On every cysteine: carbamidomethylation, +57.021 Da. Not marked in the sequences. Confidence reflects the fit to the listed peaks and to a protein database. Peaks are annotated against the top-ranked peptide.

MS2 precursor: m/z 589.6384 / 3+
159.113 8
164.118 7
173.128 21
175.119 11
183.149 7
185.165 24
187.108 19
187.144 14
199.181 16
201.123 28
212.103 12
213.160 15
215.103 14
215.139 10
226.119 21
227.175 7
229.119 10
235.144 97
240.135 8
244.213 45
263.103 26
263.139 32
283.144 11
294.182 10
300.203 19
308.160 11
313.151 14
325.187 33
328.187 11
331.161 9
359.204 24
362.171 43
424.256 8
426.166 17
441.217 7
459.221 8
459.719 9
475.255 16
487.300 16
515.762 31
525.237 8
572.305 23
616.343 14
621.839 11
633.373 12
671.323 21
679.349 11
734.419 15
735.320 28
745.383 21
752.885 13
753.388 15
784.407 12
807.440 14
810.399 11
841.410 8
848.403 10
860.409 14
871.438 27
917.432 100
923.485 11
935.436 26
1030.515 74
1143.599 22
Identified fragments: {"y1": 175.119, "int. VI-CO": 185.165, "int. DV-CO": 187.108, "int. II-CO": 199.181, "int. VI": 213.160, "int. DV": 215.103, "int. II": 227.175, "a2": 235.144, "int. FD": 263.103, "b2": 263.139, "int. DVI": 328.187, "y3": 359.204, "int. FDV": 362.171, "int. YFD": 426.166, "y8++": 459.221, "y8++ iso1": 459.719, "int. FDVI": 475.255, "y4": 487.300, "y9++": 515.762, "b4": 525.237, "y10++": 572.305, "y5": 616.343, "y11++": 621.839, "y12++": 679.349, "y6": 745.383, "y13++": 752.885, "b13++": 753.388, "y7": 860.409, "y8": 917.432, "y9": 1030.515, "y10": 1143.599}
Hits: {"VYFDVIIGDEEKPSR": "99%"}
Theoretical neutral mass: 1765.8887 Da
Error: +2.7 ppm
Bonds covered: 13 of 14
Organism: Entamoeba histolytica
Neutral mass: 1765.893 Da
Residues the ladder does not order: V1-Y2

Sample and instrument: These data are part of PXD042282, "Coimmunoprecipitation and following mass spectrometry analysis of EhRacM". Origin (species): Entamoeba histolytica HM-1:IMSS. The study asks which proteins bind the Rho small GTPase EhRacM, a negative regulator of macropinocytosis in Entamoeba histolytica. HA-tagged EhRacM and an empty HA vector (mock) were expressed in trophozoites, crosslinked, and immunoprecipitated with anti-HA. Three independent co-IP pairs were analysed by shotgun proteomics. Recorded for this sample: strain: HM-1:IMSS; material: trophozoites; genotype: HA-EhRacM overexpression; treatment: DSP crosslinking; medium: BIS medium; extract: anti-HA co-immunoprecipitation eluate. Digestion protease: trypsin. Instrument = Orbitrap Fusion Lumos.